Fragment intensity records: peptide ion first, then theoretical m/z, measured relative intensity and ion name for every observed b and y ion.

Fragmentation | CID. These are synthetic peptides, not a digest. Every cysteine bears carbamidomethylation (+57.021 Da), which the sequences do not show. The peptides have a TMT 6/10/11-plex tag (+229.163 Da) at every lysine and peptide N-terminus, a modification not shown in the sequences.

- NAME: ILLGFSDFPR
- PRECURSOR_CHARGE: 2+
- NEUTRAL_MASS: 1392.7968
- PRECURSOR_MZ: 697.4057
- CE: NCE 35
idx;MZ;int;ion
1;272.1717;20;y2
2;343.2543;200;b1
3;384.6874;30;y6^2+
4;419.2401;859;y3
5;456.3383;250;b2
6;526.2822;20;y9^2+
7;534.2671;30;y4
8;569.4224;230;b3
9;621.2991;60;y5
10;626.4438;140;b4
11;768.3675;40;y6
12;773.5123;70;b5
13;825.3890;220;y7
14;860.5443;40;b6
15;938.4730;180;y8
16;975.5712;999;b7
17;1051.5571;250;y9
18;1122.6396;110;b8
19;1219.6924;10;b9
//

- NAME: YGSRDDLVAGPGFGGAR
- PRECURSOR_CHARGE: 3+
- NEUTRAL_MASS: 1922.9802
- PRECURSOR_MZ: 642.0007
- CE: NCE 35
idx;MZ;int;ion
1;331.1745;30;y7^2+
2;347.1977;50;b4^2+
3;359.6852;10;y8^2+
4;360.1990;30;y4
5;393.2336;20;b1
6;395.2037;10;y9^2+
7;404.7112;320;b5^2+
8;444.7379;10;y10^2+
9;450.2550;20;b2
10;462.2246;999;b6^2+
11;501.2800;20;y11^2+
12;507.2674;20;y5
13;518.7667;90;b7^2+
14;537.2870;20;b3
15;564.2889;40;y6
16;568.3009;180;b8^2+
17;603.8195;150;b9^2+
18;616.3069;20;y13^2+
19;632.3302;120;b10^2+
20;661.3416;90;y7
21;680.8566;20;b11^2+
22;694.3575;10;y14^2+
23;709.3673;70;b12^2+
24;718.3631;130;y8
25;766.3842;50;y16^2+
26;782.9015;60;b13^2+
27;789.4002;170;y9
28;811.4122;20;b14^2+
29;839.9230;90;b15^2+
30;875.4415;90;b16^2+
31;888.4686;60;y10
32;1001.5527;320;y11
33;1116.5796;100;y12
34;1263.6531;10;b10
//

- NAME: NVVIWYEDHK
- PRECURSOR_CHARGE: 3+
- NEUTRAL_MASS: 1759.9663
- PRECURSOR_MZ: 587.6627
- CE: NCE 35
idx;MZ;int;ion
1;257.1710;380;y2^2+
2;314.6844;260;y3^2+
3;344.2131;60;b1
4;376.2757;999;y1
5;379.2057;140;y4^2+
6;443.2816;130;b2
7;460.7374;370;y5^2+
8;513.3347;559;y2
9;542.3500;509;b3
10;553.7770;390;y6^2+
11;610.3191;190;y7^2+
12;628.3616;360;y3
13;655.4340;879;b4
14;659.8533;110;y8^2+
15;693.3562;260;b9^2+
16;709.3875;70;y9^2+
17;757.4042;350;y4
18;841.5134;450;b5
19;920.4675;130;y5
20;1004.5767;70;b6
21;1106.5469;30;y6
22;1133.6193;90;b7
23;1219.6309;10;y7
24;1248.6462;120;b8
//

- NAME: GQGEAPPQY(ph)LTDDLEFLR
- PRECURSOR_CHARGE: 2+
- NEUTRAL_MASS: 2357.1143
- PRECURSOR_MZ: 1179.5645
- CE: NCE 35
idx;MZ;int;ion
1;415.2502;70;b2
2;435.2714;70;y3
3;472.2717;90;b3
4;564.3140;20;y4
5;601.3143;609;b4
6;672.3514;969;b5
7;677.3981;400;y5
8;769.4042;50;b6
9;792.4250;350;y6
10;795.3660;10;y12^2+
11;843.8924;40;y13^2+
12;866.4570;10;b7
13;879.4109;10;y14^2+
14;907.4520;60;y7
15;994.5155;50;b8
16;1008.4996;80;y8
17;1036.4723;20;y17^2+
18;1121.5837;330;y9
19;1237.5452;40;b9
20;1350.6293;40;b10
21;1364.6134;40;y10
22;1451.6769;10;b11
23;1492.6720;20;y11
24;1566.7039;200;b12
25;1589.7247;200;y12
26;1681.7308;190;b13
27;1686.7775;999;y13
28;1757.8146;130;y14
29;1794.8148;20;b14
30;1923.8574;50;b15
31;1943.8787;30;y16
//

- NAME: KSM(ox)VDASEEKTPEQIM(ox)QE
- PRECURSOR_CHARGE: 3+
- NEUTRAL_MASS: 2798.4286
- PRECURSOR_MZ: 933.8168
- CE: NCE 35
idx;MZ;int;ion
1;423.1544;148;y3
2;518.2991;333;b5^2+
3;536.2385;37;y4
4;553.8176;37;b6^2+
5;587.4281;74;b1
6;597.3337;74;b7^2+
7;661.8550;111;b8^2+
8;664.2971;74;y5
9;726.3762;185;b9^2+
10;793.3397;592;y6
11;803.8952;37;y11^2+
12;821.4955;111;b3
13;847.4113;222;y12^2+
14;882.9298;37;y13^2+
15;890.3924;518;y7
16;905.0052;703;b10^2+
17;955.5291;814;b11^2+
18;991.4401;148;y8
19;1035.5909;111;b5
20;1068.5767;481;b13^2+
21;1106.6281;37;b6
22;1132.6060;407;b14^2+
23;1189.1481;999;b15^2+
24;1262.6658;481;b16^2+
25;1322.7026;111;b8
26;1348.6980;74;y9
27;1477.7406;37;y10
28;1764.8523;111;y13
//